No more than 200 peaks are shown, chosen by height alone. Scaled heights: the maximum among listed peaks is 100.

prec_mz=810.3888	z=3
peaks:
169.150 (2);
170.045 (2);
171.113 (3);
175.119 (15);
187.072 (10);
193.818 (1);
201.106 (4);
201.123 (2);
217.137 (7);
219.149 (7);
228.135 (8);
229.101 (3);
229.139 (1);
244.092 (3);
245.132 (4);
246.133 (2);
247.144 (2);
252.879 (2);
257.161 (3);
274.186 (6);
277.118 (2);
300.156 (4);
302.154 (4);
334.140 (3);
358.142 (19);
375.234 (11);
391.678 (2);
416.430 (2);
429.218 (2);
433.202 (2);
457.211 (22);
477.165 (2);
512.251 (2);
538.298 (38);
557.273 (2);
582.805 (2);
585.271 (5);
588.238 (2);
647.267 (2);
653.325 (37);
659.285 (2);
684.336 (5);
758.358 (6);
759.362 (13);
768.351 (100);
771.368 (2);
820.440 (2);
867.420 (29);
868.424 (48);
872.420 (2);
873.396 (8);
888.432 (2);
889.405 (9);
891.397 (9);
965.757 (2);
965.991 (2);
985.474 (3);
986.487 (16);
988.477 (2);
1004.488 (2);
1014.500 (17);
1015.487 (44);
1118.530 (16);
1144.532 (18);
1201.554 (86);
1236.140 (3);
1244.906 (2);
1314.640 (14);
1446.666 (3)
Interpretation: AGVPMEVMGLMLGEFVDDYTVR
Conf.: 0.99
Mods: none | Molecular formula: C107H169N25O33S3 | Theoretical neutral mass: 2428.1477 Da | Error: -1.3 ppm | Share of listed intensity explained: 46% | Backbone bonds with an ion: 12 of 21 | Protein: 26S proteasome non-ATPase regulatory subunit 14 (NEMVEDRAFT_v1g239961, A7RQF7) | Residues: 48-69 | Species: Nematostella vectensis | Stretches of unproven order: A1-V3, P4-E6, M8-L10, M11-E14
Peak annotations:
y1: 175.119
b3: 228.135
b3 M+1: 229.139
y2-NH3: 257.161
y2: 274.186
int(LGE): 300.156
int(MGL): 302.154
int(GEF): 334.140
int(PME): 358.142
y3: 375.234
int(VPME): 457.211
y4: 538.298
a6: 557.273
b6: 585.271
y5: 653.325
b7: 684.336
y6: 768.351
y7: 867.420
b10: 985.474
y8: 1014.500

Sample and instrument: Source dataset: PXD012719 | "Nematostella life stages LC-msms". Species sampled: Nematostella vectensis. Enzyme used for proteolysis: trypsin. For these measurements the instrument was Q Exactive. Peaks come from MaxQuant's processed lists, in which most multiply charged fragments are given as 1+.